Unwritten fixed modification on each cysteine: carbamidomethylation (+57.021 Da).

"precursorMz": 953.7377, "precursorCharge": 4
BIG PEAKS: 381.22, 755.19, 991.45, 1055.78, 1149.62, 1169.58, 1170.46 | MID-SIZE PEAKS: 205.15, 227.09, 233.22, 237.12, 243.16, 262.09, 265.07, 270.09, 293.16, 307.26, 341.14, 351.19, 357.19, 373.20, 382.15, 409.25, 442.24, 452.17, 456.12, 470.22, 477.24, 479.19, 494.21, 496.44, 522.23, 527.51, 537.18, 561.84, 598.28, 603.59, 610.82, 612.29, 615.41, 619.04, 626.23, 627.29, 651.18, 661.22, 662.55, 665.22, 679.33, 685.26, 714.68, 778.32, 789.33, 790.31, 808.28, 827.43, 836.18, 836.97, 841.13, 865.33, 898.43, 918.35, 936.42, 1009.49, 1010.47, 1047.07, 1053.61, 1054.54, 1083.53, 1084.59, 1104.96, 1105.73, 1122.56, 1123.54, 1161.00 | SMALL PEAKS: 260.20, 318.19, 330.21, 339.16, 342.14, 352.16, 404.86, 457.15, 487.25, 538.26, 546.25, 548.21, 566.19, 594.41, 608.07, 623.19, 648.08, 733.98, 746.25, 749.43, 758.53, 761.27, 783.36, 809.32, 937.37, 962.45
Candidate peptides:
* HVELSLEGSGLTYEPGDSLGVYPENDPELVELLLK (almost certain, 99%)
Precursor mass error: +3.3 ppm
Matched intensity: 31%
Bonds covered: 17 of 34
From protein: Sulfite reductase [NADPH] flavoprotein alpha-component (cysJ, O32214)
Species: Bacillus subtilis
Order taken from the database: H1-V2, E3-L4, S9-G10, Y13-E14, P15-S18, L19-Y22, P23-D26, P27-E28, L29-V30, E31-L32, L34-K35
Fragment annotation:
- b2, 237.12
- y2, 260.20
- y3, 373.20
- b7++, 404.86
- b4, 479.19
- y9++, 527.51
- b11++, 561.84
- b5, 566.19
- b12++, 612.29
- y5, 615.41
- b6, 679.33
- y13++, 755.19
- b14++, 758.53
- b7, 808.28
- b7 isotope, 809.32
- y7, 827.43
- b8, 865.33
- b18++, 936.42
- b10-H2O, 991.45
- b10, 1009.49
- b10 isotope, 1010.47
- y9, 1053.61
- y9 isotope, 1054.54
- b11, 1122.56
- b11 isotope, 1123.54

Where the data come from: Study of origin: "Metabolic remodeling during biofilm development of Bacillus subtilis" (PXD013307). Biological source: Bacillus subtilis subsp. subtilis NCIB 3610 = ATCC 6051 = DSM 10. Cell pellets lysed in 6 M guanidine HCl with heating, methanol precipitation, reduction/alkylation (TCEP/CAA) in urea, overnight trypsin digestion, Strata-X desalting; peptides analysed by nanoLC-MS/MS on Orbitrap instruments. The digest was prepared with trypsin. The fragmentation method was HCD. Fragment masses are of low resolution, good to about 0.5 m/z.